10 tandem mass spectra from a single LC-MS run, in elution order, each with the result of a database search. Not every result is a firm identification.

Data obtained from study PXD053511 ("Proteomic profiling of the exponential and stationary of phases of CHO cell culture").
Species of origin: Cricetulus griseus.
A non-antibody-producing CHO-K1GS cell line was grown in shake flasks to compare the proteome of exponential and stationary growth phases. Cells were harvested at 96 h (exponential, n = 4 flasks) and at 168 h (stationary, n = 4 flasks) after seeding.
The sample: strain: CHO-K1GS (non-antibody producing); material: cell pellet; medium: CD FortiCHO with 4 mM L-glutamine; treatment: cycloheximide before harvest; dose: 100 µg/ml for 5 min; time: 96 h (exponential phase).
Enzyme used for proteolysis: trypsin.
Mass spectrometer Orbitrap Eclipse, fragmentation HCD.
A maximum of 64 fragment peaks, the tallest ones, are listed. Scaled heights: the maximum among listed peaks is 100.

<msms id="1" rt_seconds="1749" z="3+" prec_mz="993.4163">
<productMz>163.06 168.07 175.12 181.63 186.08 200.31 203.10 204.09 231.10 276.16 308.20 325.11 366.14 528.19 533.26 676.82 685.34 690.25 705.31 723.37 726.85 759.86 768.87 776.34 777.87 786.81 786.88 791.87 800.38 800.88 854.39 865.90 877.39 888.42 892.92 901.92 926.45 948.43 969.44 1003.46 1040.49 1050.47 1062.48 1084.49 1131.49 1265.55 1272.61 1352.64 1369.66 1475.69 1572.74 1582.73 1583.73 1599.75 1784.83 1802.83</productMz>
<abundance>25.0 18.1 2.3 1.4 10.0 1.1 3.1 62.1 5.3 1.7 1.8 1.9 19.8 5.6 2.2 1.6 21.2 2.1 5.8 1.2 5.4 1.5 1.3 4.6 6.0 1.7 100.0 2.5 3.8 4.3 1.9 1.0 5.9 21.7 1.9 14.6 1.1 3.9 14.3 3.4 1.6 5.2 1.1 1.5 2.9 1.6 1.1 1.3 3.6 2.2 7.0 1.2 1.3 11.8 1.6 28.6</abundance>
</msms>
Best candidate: TEPPLN(HexNAc2Hex6)ATAGDQEEK, strong, 90%
Fragment annotation: 168.07 is ox HexNAc-2H2O, 186.08 is ox HexNAc-H2O, 203.10 is y3++, 204.09 is ox HexNAc, 231.10 is b2, 276.16 is y2, 308.20 is internal PPL, 366.14 is ox HexHexNAc, 528.19 is ox Hex2HexNAc, 533.26 is y4, 676.82 is y13-NH3++, 685.34 is y13++, 705.31 is y6, 723.37 is b7, 776.34 is y7, 800.38 is Y0++, 800.88 is Y0++ M+1, 877.39 is y8, 901.92 is Y1++, 948.43 is y9, 1003.46 is Y2++, 1050.47 is b11-NH3, 1062.48 is y10, 1084.49 is Y3++, 1272.61 is y12, 1352.64 is y13-NH3, 1369.66 is y13, 1599.75 is Y0, 1802.83 is Y1

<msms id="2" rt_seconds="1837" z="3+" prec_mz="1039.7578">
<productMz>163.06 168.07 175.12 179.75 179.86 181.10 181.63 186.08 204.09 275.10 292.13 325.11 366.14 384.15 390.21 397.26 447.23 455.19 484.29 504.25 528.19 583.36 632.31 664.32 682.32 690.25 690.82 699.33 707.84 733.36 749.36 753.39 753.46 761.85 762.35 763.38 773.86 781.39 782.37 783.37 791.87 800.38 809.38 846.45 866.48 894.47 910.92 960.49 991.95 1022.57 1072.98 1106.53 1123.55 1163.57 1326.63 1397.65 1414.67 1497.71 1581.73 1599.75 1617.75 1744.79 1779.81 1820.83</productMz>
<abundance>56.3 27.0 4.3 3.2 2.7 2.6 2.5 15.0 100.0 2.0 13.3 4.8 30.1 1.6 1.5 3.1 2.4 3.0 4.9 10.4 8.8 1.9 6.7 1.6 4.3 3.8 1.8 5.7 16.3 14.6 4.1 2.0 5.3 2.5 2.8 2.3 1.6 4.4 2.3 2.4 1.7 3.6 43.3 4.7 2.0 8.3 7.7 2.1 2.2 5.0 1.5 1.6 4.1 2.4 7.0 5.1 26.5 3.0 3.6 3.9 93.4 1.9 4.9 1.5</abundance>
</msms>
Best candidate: YQYN(HexNAc2Hex8)LTQGGSQR, strong, 90%
Fragment annotation: 168.07 is ox HexNAc-2H2O, 175.12 is y1, 186.08 is ox HexNAc-H2O, 204.09 is ox HexNAc, 275.10 is b2-NH3, 292.13 is b2, 366.14 is ox HexHexNAc, 390.21 is y3, 447.23 is y4, 455.19 is b3, 504.25 is y5, 528.19 is ox Hex2HexNAc, 632.31 is y6, 682.32 is b5, 707.84 is Y0++, 733.36 is y7, 783.37 is b6, 809.38 is Y1++, 846.45 is y8, 910.92 is Y2++, 960.49 is y9, 991.95 is Y3++, 1072.98 is Y4++, 1106.53 is y10-NH3, 1123.55 is y10, 1414.67 is Y0, 1617.75 is Y1, 1820.83 is Y2

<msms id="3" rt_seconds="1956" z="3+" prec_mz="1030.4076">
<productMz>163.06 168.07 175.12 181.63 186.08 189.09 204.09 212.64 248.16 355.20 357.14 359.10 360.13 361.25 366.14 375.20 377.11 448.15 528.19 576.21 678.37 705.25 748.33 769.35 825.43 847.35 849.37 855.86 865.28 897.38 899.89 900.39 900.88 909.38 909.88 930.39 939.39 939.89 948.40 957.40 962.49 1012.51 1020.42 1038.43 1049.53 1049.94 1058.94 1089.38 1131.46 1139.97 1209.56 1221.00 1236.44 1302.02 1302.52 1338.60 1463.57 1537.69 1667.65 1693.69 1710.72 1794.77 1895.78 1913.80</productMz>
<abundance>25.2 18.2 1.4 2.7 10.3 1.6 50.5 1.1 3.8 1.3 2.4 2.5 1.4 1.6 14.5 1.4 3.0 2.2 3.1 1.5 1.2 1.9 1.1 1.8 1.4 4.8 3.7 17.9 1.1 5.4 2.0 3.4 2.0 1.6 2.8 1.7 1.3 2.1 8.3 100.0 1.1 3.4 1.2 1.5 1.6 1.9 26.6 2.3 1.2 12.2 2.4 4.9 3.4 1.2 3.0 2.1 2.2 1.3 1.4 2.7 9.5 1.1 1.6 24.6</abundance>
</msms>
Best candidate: DTC(cam)AQEC(cam)SHFN(HexNAc2Hex6)LTK, strong, 90%
Fragment annotation: 168.07 is ox HexNAc-2H2O, 186.08 is ox HexNAc-H2O, 189.09 is a2, 204.09 is ox HexNAc, 248.16 is y2, 359.10 is b3-H2O, 360.13 is internal C(cam)AQ, 361.25 is y3, 366.14 is ox HexHexNAc, 377.11 is b3, 448.15 is b4, 528.19 is ox Hex2HexNAc, 576.21 is b5, 705.25 is b6, 855.86 is Y0++, 865.28 is b7, 957.40 is Y1++, 1058.94 is Y2++, 1089.38 is b9, 1139.97 is Y3++, 1221.00 is Y4++, 1236.44 is b10, 1302.02 is Y5++, 1302.52 is Y5++ M+1, 1463.57 is b12, 1710.72 is Y0, 1913.80 is Y1

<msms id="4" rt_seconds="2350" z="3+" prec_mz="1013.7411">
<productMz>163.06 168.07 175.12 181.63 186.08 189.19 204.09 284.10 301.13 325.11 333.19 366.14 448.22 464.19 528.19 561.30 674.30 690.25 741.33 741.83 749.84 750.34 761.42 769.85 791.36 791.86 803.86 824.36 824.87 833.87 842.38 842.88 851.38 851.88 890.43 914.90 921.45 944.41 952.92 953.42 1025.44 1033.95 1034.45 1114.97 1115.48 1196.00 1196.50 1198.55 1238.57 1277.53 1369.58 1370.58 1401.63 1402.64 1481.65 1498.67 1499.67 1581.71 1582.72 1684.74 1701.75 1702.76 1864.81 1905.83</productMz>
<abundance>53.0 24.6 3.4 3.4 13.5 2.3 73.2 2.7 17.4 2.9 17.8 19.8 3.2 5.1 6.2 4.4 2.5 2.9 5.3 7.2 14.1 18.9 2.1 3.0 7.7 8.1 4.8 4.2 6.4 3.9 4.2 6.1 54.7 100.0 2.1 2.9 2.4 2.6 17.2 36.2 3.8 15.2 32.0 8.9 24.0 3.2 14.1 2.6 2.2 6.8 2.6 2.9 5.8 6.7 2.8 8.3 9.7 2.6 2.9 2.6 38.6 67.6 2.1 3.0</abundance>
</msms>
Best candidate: YHYN(HexNAc2Hex7)C(cam)SLLDGTR, strong, 90%
Fragment annotation: 168.07 is ox HexNAc-2H2O, 175.12 is y1, 186.08 is ox HexNAc-H2O, 204.09 is ox HexNAc, 301.13 is b2, 333.19 is y3, 366.14 is ox HexHexNAc, 448.22 is y4, 464.19 is b3, 528.19 is ox Hex2HexNAc, 561.30 is y5, 749.84 is Y0++, 750.34 is Y0++ M+1, 761.42 is y7, 851.38 is Y1++, 851.88 is Y1++ M+1, 921.45 is y8, 952.92 is Y2++, 953.42 is Y2++ M+1, 1033.95 is Y3++, 1034.45 is b8-NH3, 1114.97 is Y4++, 1196.00 is Y5++, 1198.55 is y10, 1498.67 is Y0, 1499.67 is Y0 M+1, 1701.75 is Y1, 1702.76 is Y1 M+1

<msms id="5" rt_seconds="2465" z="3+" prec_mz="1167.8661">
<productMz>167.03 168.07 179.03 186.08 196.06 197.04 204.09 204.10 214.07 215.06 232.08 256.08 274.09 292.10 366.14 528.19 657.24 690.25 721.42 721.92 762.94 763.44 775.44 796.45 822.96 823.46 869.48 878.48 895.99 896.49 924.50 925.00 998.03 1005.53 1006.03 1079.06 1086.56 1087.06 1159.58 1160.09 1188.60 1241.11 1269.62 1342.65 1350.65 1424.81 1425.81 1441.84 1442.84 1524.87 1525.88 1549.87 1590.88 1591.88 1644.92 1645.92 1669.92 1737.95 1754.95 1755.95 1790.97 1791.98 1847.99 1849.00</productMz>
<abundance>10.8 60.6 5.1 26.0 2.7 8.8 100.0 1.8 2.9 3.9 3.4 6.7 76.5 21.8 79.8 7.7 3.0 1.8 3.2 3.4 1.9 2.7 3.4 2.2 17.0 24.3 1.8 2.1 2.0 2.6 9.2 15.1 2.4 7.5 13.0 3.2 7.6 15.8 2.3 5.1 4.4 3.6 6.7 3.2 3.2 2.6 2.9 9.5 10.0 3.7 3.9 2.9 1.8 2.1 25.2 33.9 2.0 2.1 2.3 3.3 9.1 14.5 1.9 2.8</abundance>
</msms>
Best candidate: not identified

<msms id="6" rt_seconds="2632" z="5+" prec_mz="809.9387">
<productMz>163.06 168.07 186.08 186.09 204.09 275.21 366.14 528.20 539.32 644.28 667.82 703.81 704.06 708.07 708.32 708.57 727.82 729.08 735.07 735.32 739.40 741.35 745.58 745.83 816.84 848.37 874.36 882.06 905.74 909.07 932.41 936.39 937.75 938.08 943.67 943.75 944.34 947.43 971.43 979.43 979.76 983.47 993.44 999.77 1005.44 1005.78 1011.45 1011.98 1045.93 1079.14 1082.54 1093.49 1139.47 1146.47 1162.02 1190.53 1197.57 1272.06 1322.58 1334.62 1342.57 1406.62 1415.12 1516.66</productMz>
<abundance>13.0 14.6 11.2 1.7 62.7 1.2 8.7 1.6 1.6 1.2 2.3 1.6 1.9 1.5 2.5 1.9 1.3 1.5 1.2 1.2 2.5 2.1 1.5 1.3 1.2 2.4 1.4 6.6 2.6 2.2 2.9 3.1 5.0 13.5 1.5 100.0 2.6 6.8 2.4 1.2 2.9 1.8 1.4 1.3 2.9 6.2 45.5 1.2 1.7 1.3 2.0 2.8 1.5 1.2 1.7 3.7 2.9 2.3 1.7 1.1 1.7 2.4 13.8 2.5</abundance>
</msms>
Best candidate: N(HexNAc2Hex5)ATYGHYEPGEEFHDVEDAETYKK, strong, 90%
Fragment annotation: 168.07 is ox HexNAc-2H2O, 186.08 is ox HexNAc-H2O, 186.09 is b2, 204.09 is ox HexNAc, 275.21 is y2, 366.14 is ox HexHexNAc, 528.20 is ox Hex2HexNAc, 539.32 is y4, 644.28 is b6, 667.82 is y11++, 708.07 is Y0++++, 708.32 is Y0++++ M+1, 708.57 is Y0++++ M+2, 739.40 is y6, 741.35 is y12++, 816.84 is b14++, 848.37 is y21+++, 874.36 is b15++, 882.06 is y22+++, 905.74 is y23+++, 936.39 is b8, 943.75 is Y0+++, 947.43 is y16++, 983.47 is y8, 1011.45 is Y1+++, 1045.93 is b18++, 1079.14 is Y2+++, 1082.54 is y9, 1093.49 is y18++, 1162.02 is y19++, 1190.53 is y20++, 1197.57 is y10, 1272.06 is y21++, 1322.58 is y22++, 1334.62 is y11, 1415.12 is Y0++, 1516.66 is Y1++

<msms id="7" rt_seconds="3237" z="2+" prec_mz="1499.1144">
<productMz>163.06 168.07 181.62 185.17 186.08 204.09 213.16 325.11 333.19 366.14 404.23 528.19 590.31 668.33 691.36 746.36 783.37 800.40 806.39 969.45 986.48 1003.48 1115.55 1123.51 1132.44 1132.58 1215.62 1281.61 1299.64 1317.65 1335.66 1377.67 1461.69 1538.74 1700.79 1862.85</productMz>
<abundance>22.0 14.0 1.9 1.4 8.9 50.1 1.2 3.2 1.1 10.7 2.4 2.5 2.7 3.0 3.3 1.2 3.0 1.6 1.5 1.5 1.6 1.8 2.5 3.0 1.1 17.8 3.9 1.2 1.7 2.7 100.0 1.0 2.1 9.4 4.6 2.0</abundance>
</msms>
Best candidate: VIN(HexNAc2Hex9)DTWAWK, strong, 90%
Fragment annotation: 168.07 is ox HexNAc-2H2O, 185.17 is a2, 186.08 is ox HexNAc-H2O, 204.09 is ox HexNAc, 213.16 is b2, 333.19 is y2, 366.14 is ox HexHexNAc, 404.23 is y3, 528.19 is ox Hex2HexNAc, 590.31 is y4, 668.33 is Y1++, 691.36 is y5, 783.37 is b7-NH3, 800.40 is b7, 806.39 is y6, 969.45 is b8-NH3, 986.48 is b8, 1132.58 is Y0, 1335.66 is Y1, 1538.74 is Y2, 1700.79 is Y3, 1862.85 is Y4

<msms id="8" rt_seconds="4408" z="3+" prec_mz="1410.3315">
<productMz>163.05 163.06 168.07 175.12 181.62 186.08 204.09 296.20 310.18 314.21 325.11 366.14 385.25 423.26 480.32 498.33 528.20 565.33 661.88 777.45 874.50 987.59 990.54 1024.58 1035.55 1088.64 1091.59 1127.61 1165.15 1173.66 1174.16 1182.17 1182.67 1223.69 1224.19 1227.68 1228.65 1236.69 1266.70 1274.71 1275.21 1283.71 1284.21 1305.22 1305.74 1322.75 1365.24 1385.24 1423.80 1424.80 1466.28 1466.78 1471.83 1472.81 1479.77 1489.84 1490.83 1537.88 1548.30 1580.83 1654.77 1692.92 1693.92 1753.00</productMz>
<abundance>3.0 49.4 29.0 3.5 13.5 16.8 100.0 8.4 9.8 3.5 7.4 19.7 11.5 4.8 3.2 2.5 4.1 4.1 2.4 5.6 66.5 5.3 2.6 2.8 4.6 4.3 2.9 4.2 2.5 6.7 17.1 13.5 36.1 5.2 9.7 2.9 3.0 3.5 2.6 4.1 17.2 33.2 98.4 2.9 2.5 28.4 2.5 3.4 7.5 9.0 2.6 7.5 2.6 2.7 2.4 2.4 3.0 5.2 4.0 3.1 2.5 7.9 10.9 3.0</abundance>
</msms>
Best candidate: VTIAIN(HexNAc2Hex9)NTLTPHTLPPGSIIYK picked at isotope +1, strong, 90%
Fragment annotation: 168.07 is ox HexNAc-2H2O, 186.08 is ox HexNAc-H2O, 204.09 is ox HexNAc, 296.20 is b3-H2O, 310.18 is y2, 314.21 is b3, 366.14 is ox HexHexNAc, 385.25 is b4, 423.26 is y3, 480.32 is b5-H2O, 498.33 is b5, 528.20 is ox Hex2HexNAc, 565.33 is internal PPGSII, 661.88 is y12++, 777.45 is y7, 874.50 is y8, 987.59 is y9, 1024.58 is b10-NH3, 1088.64 is y10, 1182.17 is Y0++, 1182.67 is Y0++ M+1, 1283.71 is Y1++, 1284.21 is Y1++ M+1, 1322.75 is y12, 1423.80 is y13, 1424.80 is y13 M+1, 1466.28 is Y3++, 1466.78 is Y3++ M+1, 1471.83 is b14-H2O, 1472.81 is b14-NH3, 1489.84 is b14, 1490.83 is b14 M+1

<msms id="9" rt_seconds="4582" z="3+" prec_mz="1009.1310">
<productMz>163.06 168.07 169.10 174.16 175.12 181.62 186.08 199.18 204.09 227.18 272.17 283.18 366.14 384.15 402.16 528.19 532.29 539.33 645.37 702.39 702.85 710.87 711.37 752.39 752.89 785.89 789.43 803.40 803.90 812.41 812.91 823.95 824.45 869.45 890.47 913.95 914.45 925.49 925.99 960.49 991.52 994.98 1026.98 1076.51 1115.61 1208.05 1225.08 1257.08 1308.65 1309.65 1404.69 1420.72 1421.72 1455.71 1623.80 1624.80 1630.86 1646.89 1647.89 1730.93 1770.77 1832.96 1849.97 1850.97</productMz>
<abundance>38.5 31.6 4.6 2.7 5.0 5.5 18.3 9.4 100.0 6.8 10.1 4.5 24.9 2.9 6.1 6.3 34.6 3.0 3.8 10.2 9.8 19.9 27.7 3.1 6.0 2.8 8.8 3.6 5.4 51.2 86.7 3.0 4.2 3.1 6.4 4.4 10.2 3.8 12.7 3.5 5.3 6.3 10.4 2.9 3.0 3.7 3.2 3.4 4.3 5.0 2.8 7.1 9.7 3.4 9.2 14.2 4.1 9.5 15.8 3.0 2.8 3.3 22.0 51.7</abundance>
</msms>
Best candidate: LLPAFN(HexNAc2Hex6)TTSGLPYPR, strong, 90%
Fragment annotation: 168.07 is ox HexNAc-2H2O, 169.10 is internal PA, 175.12 is y1, 186.08 is ox HexNAc-H2O, 199.18 is a2, 204.09 is ox HexNAc, 227.18 is b2, 272.17 is y2, 366.14 is ox HexHexNAc, 528.19 is ox Hex2HexNAc, 532.29 is y4, 645.37 is y5, 702.39 is y6, 710.87 is y13++, 711.37 is y13++ M+1, 789.43 is y7, 823.95 is Y0++, 824.45 is Y0++ M+1, 890.47 is y8, 925.49 is Y1++, 991.52 is y9, 1115.61 is b11, 1420.72 is y13, 1421.72 is y13 M+1, 1646.89 is Y0, 1647.89 is Y0 M+1, 1849.97 is Y1

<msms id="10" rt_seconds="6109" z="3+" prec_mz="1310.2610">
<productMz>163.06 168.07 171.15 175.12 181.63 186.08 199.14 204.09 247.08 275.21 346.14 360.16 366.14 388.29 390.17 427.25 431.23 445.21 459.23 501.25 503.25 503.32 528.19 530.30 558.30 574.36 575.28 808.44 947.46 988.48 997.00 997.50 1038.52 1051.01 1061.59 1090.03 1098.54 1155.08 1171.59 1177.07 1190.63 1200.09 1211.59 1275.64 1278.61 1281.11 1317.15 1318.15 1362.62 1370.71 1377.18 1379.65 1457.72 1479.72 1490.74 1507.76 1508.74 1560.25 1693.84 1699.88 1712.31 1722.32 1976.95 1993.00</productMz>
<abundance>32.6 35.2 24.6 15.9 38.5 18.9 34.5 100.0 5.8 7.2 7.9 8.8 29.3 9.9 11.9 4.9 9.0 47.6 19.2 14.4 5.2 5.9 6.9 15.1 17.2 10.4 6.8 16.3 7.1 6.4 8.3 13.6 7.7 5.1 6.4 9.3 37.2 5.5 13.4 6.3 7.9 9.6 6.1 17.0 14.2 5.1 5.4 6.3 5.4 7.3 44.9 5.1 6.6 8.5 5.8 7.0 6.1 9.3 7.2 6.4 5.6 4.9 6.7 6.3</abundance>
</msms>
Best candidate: VVMDIPYELWN(HexNAc2Hex6)ETSAEVADLKK, strong, 90%
Fragment annotation: 168.07 is ox HexNAc-2H2O, 171.15 is a2, 186.08 is ox HexNAc-H2O, 199.14 is b2, 204.09 is ox HexNAc, 247.08 is internal MD, 275.21 is y2, 346.14 is internal VMD, 360.16 is internal MDI, 366.14 is ox HexHexNAc, 388.29 is y3, 390.17 is internal PYE, 445.21 is b4, 459.23 is internal VMDI, 503.25 is internal IPYE, 503.32 is y4, 528.19 is ox Hex2HexNAc, 530.30 is a5, 558.30 is b5, 574.36 is y5, 947.46 is b8, 988.48 is y17-NH3++, 997.00 is y17++, 997.50 is y17++ M+1, 1061.59 is y10, 1190.63 is y11, 1275.64 is Y0++, 1377.18 is Y1++, 1490.74 is y13, 1976.95 is b17, 1993.00 is y17